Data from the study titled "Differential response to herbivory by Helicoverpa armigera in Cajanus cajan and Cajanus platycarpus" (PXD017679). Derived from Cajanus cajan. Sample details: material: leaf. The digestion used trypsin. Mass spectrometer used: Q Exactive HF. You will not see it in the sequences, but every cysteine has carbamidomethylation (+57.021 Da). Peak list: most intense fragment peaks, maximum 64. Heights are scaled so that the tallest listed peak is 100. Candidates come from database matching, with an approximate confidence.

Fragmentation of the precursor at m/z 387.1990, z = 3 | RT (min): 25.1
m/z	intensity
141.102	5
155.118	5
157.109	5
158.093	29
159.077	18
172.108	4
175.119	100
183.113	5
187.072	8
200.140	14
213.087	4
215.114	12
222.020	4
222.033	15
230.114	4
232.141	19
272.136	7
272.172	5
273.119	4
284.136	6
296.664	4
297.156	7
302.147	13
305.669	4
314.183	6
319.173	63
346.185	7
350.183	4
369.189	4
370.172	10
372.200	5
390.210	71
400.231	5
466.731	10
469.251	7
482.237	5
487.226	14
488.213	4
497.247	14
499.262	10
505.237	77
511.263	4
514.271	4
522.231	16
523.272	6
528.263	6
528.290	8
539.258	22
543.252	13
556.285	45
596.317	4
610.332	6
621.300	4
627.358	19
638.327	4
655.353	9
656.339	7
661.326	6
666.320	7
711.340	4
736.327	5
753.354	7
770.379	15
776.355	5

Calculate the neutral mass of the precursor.
From (m/z − 1.00728) × 3 we get 1158.575 Da.

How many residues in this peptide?
It has 11 residues.

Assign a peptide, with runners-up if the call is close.
NLRDGVDASGR
Confidence: near certain

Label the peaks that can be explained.
157.109 y1-18 | 158.093 y1-17 | 159.077 int AS | 175.119 y1 | 187.072 int DA | 200.140 a2 | 215.114 y2-17 | 232.141 y2 | 272.136 int RD | 302.147 y3-17 | 319.173 y3 | 372.200 y4-18 | 390.210 y4 | 466.731 y9^2+ | 482.237 b4-17 | 487.226 y5-18 | 488.213 y5-17 | 499.262 b4 | 505.237 y5 | 514.271 y10-18^2+ | 523.272 y10^2+ | 528.290 a5 | 539.258 b5-17 | 556.285 b5 | 627.358 a6 | 638.327 b6-17 | 655.353 b6 | 661.326 y7 | 753.354 b7-17 | 770.379 b7 | 776.355 y8

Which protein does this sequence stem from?
Photosystem II 10 kDa polypeptide, chloroplastic (KK1_014449, A0A151SW65), residues 59 to 69.

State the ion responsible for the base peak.
What appears at m/z 175.119 is y1, namely the last residue (R), charge 1+.

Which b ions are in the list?
b4, b5, b6 and b7.